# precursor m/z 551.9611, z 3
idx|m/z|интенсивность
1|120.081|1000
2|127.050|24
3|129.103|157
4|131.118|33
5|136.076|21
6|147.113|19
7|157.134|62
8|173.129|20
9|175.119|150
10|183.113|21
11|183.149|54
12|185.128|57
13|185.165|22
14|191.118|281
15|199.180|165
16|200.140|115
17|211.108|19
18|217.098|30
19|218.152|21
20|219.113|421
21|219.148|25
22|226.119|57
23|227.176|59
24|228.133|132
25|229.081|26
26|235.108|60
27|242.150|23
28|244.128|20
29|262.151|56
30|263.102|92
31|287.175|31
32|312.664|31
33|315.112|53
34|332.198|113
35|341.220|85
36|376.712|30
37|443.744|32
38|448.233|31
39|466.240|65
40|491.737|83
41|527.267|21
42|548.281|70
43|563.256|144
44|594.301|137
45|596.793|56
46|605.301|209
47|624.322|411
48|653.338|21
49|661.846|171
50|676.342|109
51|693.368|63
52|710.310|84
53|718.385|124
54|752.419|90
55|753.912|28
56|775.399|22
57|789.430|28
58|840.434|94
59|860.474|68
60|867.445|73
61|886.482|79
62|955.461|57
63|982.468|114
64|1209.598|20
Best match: FALLNLDDKPQHSR
Reliability: confident, 99%
Mods: none; Monoisotopic mass: 1652.8635 Da; Matched intensity: 71%; Backbone bonds with an ion: 12 of 13; Source protein: K+/Cl-Cotransporter (kcc-2, H2KZC3); Location: 704-717; Protein's organism: Caenorhabditis elegans; Observed mass: 1652.861 Da; Order not fixed by the main ion series: Q11-H12
Marked peaks:
- 175.119: y1
- 262.151: y2
- 527.267: y4
- 624.322: y5
- 312.664: y5++
- 752.419: y6
- 376.712: y6++
- 867.445: y7
- 982.468: y8
- 491.737: y8++
- 548.281: y9++
- 1209.598: y10
- 605.301: y10++
- 661.846: y11++
- 718.385: y12++
- 753.912: y13++
- 219.113: b2
- 332.198: b3
- 596.793: y10-NH3++
- 653.338: y11-NH3++
- 191.118: a2
- 157.134: internal AL-CO
- 185.128: internal AL
- 199.180: internal LL-CO
- 200.140: internal LN-CO
- 226.119: internal PQ
- 227.176: internal LL
- 228.133: internal LN
- 244.128: internal DK
- 341.220: internal LLN
- 120.081: imm(F)

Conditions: Species: Caenorhabditis elegans. The sample: material: whole animals, neuronal proteins labelled by TurboID; genotype: pan-neuronal pkc-1(A160E) gain of function; pan-neuronal TurboID; time: young adult; extract: streptavidin-enriched proteins, total peptides. Proteolysis was carried out with trypsin. Spectra from Q Exactive HF, fragmentation method HCD.